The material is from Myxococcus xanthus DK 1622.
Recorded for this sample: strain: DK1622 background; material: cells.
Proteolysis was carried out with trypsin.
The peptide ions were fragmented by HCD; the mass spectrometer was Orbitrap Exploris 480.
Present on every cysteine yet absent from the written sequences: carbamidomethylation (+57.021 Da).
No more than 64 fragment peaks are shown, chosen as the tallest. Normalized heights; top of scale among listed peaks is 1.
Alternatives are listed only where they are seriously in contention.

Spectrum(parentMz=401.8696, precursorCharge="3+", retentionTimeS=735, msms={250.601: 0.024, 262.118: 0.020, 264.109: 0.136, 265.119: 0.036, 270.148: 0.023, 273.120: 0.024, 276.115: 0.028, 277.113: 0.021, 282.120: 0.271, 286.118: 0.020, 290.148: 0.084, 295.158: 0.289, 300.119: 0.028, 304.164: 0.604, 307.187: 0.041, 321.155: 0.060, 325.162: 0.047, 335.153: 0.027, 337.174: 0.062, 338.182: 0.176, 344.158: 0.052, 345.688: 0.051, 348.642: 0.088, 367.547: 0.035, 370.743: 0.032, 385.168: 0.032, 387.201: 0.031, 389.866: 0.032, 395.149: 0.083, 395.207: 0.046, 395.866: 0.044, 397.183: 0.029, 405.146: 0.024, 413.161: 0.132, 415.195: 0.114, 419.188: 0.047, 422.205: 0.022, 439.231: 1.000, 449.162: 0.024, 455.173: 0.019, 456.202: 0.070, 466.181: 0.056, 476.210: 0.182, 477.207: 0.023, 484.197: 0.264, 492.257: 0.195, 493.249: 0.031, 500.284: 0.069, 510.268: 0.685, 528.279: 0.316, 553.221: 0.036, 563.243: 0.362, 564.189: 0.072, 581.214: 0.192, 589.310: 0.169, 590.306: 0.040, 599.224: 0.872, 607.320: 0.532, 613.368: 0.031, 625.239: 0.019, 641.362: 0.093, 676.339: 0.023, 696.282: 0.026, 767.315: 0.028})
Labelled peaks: {"273.120": "y2-NH3", "282.120": "y5++", "290.148": "y2", "387.201": "a3", "395.207": "y7++", "395.866": "precursor-H2O+++", "397.183": "b3-H2O", "415.195": "b3", "419.188": "y3", "476.210": "y4", "500.284": "a4", "510.268": "b4-H2O", "528.279": "b4", "563.243": "y5", "613.368": "a5", "641.362": "b5"}
Best candidate: ERELLSGEDR
Conf.: 0.99
Other candidates: none
Bonds covered: 6 of 9; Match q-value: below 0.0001; Source protein: Adventurous-gliding motility protein Z (aglZ, Q1D823); Protein's organism: Myxococcus xanthus; Stretches of unproven order: E1-E3, D9-R10
Probably mixed in: GHSMADPATYR (3+), giving y2 338.182, b4 413.161, y3 439.231, b5 484.197, b6 599.224, y5 607.320, b7 696.282, b8 767.315